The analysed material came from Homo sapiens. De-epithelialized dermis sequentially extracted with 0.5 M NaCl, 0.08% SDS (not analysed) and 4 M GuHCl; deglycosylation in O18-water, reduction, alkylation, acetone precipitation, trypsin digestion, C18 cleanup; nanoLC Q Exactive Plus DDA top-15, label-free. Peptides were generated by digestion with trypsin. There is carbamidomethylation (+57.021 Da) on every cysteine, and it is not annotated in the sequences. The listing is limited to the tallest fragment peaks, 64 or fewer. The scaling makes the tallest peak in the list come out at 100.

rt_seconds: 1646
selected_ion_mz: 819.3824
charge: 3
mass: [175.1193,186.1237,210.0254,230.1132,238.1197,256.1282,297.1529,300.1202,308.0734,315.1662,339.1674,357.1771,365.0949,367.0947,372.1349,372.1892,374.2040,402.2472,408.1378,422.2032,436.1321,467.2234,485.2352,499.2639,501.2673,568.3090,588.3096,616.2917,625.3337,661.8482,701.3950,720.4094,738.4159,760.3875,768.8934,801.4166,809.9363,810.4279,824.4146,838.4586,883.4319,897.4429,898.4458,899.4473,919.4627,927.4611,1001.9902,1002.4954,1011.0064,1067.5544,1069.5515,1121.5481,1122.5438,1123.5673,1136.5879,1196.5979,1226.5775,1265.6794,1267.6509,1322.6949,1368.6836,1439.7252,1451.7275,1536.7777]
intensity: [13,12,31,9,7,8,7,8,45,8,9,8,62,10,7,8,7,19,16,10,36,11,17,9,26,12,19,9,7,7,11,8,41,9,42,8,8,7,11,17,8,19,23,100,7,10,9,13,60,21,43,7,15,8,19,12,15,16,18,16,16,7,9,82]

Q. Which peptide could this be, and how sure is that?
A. M[Oxidation]CGAPSATQPATAETQHIADQVR
ID confidence: 0.99

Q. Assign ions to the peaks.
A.
- y1, 175.1193
- int. TQ, 230.1132
- int. APS-H2O, 238.1197
- int. APS, 256.1282
- b2, 308.0734
- int. PSAT, 357.1771
- b3, 365.0949
- b4-CH4SO, 372.1349
- y3, 402.2472
- a4, 408.1378
- b4, 436.1321
- int. PSATQ, 485.2352
- y4-H2O, 499.2639
- y5, 588.3096
- y6, 701.3950
- y14^2, 768.8934
- y15-NH3^2, 824.4146
- y7, 838.4586
- y19-NH3^2, 1002.4954
- y19^2, 1011.0064
- y9, 1067.5544
- y10, 1196.5979
- y11, 1267.6509
- y12, 1368.6836
- y13, 1439.7252
- y14, 1536.7777

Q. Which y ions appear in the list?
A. y1, y3, y5, y6, y7, y9, y10, y11, y12, y13, y14 and y19.

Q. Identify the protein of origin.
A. Cystatin-B (CSTB, P04080), residues 2 to 24.

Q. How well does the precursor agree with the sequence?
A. The m/z should be 819.3813 in theory, so the error is +1.4 ppm.

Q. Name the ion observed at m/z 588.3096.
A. Assignment for m/z 588.3096: y5, i.e. the last 5 residues (ADQVR), charge 1+.